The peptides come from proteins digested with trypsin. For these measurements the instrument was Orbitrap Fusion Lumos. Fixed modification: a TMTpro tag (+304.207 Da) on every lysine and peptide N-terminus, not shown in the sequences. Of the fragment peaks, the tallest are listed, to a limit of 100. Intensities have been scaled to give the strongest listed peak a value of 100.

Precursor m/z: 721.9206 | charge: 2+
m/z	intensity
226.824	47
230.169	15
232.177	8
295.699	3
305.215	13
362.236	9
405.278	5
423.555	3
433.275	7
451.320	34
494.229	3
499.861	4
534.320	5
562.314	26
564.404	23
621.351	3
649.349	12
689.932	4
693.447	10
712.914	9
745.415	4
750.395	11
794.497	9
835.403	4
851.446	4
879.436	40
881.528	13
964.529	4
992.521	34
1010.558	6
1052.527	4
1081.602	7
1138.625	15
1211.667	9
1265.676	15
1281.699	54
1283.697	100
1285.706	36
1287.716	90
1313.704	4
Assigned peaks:
m/z 451.320: y1
m/z 564.404: y2
m/z 693.447: y3
m/z 794.497: y4
m/z 881.528: y5
m/z 1010.558: y6
m/z 1081.602: y7
m/z 362.236: b1
m/z 433.275: b2
m/z 562.314: b3
m/z 649.349: b4
m/z 750.395: b5
m/z 879.436: b6
m/z 992.521: b7
m/z 405.278: a2
m/z 534.320: a3
m/z 621.351: a4
m/z 851.446: a6
m/z 964.529: a7
m/z 712.914: prec-H2O(2+)
m/z 305.215: whole tag
Possible sequences:
1. GAESTELK, very strong
Elemental formula: C50[13C]14H109N11[15N]4O21
Explained intensity: 40%
Bond coverage: 7 of 7
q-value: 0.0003
Measured neutral mass: 1441.827 Da
Order not fixed by the main ion series: none